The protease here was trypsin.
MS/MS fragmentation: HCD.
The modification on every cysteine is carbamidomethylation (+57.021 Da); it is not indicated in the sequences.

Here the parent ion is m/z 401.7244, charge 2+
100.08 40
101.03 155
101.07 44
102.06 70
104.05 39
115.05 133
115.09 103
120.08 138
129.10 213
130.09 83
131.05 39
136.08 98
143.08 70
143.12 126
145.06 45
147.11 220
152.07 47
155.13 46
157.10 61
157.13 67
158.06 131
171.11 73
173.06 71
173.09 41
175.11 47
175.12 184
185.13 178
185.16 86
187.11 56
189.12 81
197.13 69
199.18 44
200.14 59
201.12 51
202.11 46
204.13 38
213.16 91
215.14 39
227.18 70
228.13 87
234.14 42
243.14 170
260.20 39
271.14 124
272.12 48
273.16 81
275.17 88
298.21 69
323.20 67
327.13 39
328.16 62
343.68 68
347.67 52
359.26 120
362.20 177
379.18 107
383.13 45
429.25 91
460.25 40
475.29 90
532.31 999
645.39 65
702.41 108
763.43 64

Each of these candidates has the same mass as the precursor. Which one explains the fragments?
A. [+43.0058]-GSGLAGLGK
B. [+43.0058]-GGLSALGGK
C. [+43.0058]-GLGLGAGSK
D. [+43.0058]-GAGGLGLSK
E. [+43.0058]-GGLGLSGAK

Candidate E, [+43.0058]-GGLGLSGAK. Series b and y, matched ions: 4 for A, 9 for B, 7 for C, 4 for D and 12 for E.

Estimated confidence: 99%
Labelled peaks:
m/z 147.11: y1
m/z 275.17: y3
m/z 362.20: y4
m/z 475.29: y5
m/z 532.31: y6
m/z 645.39: y7
m/z 323.20: y7++
m/z 702.41: y8
m/z 101.03: b1
m/z 158.06: b2
m/z 271.14: b3
m/z 328.16: b4
m/z 129.10: y1-H2O
m/z 130.09: y1-NH3
m/z 200.14: y2-H2O
m/z 201.12: y2-NH3
m/z 173.09: y4-NH3++
m/z 243.14: a3
m/z 143.12: int. GL-CO
m/z 145.06: int. SG
m/z 171.11: int. GL
m/z 228.13: int. GLG